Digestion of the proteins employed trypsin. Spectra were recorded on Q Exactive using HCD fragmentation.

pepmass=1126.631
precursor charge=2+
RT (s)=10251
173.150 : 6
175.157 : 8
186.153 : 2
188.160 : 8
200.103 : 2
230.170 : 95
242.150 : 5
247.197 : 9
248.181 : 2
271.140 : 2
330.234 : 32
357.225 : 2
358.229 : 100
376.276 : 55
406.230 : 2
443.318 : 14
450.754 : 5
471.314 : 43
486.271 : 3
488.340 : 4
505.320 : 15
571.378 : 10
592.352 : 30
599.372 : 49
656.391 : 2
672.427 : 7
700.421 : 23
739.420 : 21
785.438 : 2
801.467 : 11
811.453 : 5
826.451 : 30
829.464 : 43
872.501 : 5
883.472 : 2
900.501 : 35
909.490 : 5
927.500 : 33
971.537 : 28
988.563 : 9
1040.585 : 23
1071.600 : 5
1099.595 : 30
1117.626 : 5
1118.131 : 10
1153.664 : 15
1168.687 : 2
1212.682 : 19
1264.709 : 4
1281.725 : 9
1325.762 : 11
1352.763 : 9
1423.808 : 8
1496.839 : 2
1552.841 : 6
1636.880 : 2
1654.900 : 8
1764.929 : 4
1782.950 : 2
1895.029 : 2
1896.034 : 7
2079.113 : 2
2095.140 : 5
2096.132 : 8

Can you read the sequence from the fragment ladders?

In neutral form, the 2+ precursor at m/z 1126.631 has a mass of 2251.247 Da.

Beginning at water plus a proton (19.018), read the y ions from the C-terminus:
y1 376.276: +357.258 = K(+229.16)
y2 505.320: +129.044 = E
y3 592.352: +87.032 = S
y4 739.420: +147.068 = F
y5 826.451: +87.031 = S
y6 927.500: +101.049 = T
y7 1040.585: +113.085 = L/I
y8 1153.664: +113.079 = L/I
y9 1281.725: +128.061 = Q
y10 1352.763: +71.038 = A
y11 1423.808: +71.045 = A
y12 1552.841: +129.033 = E
y? 1895.029: +342.188 = a gap (could be R + W, in either order)
From the last y ion up to MH+: 357.23 = Q with the terminal +229.16

b series, N-terminal residue first, counted from a proton (1.007):
b1 358.229: +357.222 = Q with the terminal +229.16
b2 471.314: +113.085 = L/I
b3 599.372: +128.058 = Q
b4 700.421: +101.049 = T
b5 829.464: +129.043 = E
b6 900.501: +71.037 = A
b7 971.537: +71.036 = A
b8 1099.595: +128.058 = Q
b9 1212.682: +113.087 = L/I
b10 1325.762: +113.080 = L/I

Peptide match (tmt)-QIQTEAAQLLTSFSEK(tmt); calc. mass 2251.247 Da. The masses do not tell L from I, so that choice is not read from the ladders.

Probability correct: 99%
Ions assigned:
internal-AQ 200.103
whole tag 230.170
internal-IQ 242.150
internal-AAQ 271.140
a1 330.234
b1 358.229
y1 376.276
a2 443.318
b2 471.314
y2 505.320
a3 571.378
y3 592.352
b3 599.372
a4 672.427
b4 700.421
y4 739.420
a5 801.467
b5-H2O 811.453
y5 826.451
b5 829.464
a6 872.501
b6-NH3 883.472
b6 900.501
y6-H2O 909.490
y6 927.500
b7 971.537
y7 1040.585
a8 1071.600
b8 1099.595
precursor-H2O 2+ 1117.626
precursor-H2O 2+ 13C 1118.131
y8 1153.664
b9 1212.682
y9-NH3 1264.709
y9 1281.725
b10 1325.762
y10 1352.763
y11 1423.808
y12 1552.841
y14-NH3 1764.929
y15 1895.029